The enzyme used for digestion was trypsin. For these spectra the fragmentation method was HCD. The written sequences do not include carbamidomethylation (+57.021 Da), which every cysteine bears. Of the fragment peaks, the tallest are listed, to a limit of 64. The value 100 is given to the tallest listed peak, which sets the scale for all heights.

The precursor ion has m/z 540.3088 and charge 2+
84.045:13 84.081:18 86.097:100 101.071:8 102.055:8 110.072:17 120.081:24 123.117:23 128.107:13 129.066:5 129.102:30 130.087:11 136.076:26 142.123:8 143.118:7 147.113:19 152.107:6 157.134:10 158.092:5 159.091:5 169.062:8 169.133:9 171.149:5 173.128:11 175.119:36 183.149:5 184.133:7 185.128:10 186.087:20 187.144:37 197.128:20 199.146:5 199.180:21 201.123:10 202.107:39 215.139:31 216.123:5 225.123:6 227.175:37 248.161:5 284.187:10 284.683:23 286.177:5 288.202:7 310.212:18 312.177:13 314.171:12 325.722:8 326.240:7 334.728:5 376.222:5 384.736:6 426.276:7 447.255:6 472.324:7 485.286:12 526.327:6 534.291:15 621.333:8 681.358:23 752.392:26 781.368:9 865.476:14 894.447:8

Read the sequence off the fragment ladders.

The precursor ion at m/z 540.3088 carries charge 2+, so its neutral mass is 1078.603 Da.

y ladder as read from the C-terminus, with water plus a proton (19.018) as the base:
y1 147.113: +128.095 = K
y2 248.161: +101.048 = T
y3 376.222: +128.061 = Q
y4 447.255: +71.033 = A
y5 534.291: +87.036 = S
y6 681.358: +147.067 = F
y7 752.392: +71.034 = A
y8 865.476: +113.084 = L/I
Difference between MH+ and the last y ion: 214.13 = a mass that would fit L/I + T

The steps fix <214.13>LAFSAQTK, where a mass stands for residues that they leave open. I and L are not distinguished.

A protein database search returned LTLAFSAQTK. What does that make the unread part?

- LT: calculated 214.132, observed 214.13
Its calculated mass is 1078.602 Da, and the precursor gives 1078.603.

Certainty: very strong
Identified fragments: 84.045 -> Q-NH3 immonium | 84.081 -> K-NH3 immonium | 86.097 -> L/I immonium | 101.071 -> Q immonium | 120.081 -> F immonium | 129.102 -> y1-H2O | 130.087 -> y1-NH3 | 147.113 -> y1 | 187.144 -> a2 | 197.128 -> b2-H2O | 215.139 -> b2 | 248.161 -> y2 | 286.177 -> internal TLA | 310.212 -> b3-H2O | 376.222 -> y3 | 447.255 -> y4 | 534.291 -> y5 | 681.358 -> y6 | 752.392 -> y7 | 865.476 -> y8